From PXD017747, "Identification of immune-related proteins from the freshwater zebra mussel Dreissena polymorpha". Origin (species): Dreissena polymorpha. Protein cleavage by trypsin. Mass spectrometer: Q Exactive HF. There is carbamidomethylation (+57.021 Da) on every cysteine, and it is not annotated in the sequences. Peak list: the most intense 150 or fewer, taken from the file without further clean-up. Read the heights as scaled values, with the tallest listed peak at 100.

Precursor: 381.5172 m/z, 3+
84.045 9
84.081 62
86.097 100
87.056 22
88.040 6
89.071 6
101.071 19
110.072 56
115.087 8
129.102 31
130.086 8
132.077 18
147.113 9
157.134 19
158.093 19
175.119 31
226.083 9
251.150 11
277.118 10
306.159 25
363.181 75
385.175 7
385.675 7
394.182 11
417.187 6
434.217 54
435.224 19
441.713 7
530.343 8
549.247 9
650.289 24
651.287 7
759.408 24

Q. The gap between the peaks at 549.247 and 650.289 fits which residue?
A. It works out to 101.042, which fits threonine (T) (residue mass 101.048).

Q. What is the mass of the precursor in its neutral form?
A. First m/z − 1.00728, then × 3: 1141.530 Da.

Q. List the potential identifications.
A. NQIHTDAGMR - high

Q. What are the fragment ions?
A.
immonium Q-NH3	84.05
immonium L/I	86.10
a1	87.06
immonium D	88.04
immonium Q	101.07
immonium H	110.07
y1-NH3	158.09
y1	175.12
b2-NH3	226.08
internal IH	251.15
y2	306.16
y3	363.18
y7-H2O++	385.18
y7-H2O++ isotope	385.68
y7++	394.18
y4-NH3	417.19
y4	434.22
y4 isotope	435.22
y8-H2O++	441.71
y5	549.25
y6	650.29
y6 isotope	651.29

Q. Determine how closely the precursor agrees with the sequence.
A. A theoretical m/z of 381.5172 puts the error at -0.1 ppm.

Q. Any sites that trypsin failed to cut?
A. No missed sites.

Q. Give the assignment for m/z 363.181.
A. m/z 363.181 is due to y3, that is, the last 3 residues (GMR), charge 1+.

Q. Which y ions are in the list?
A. y1, y2, y3, y4, y5, y6 and y7.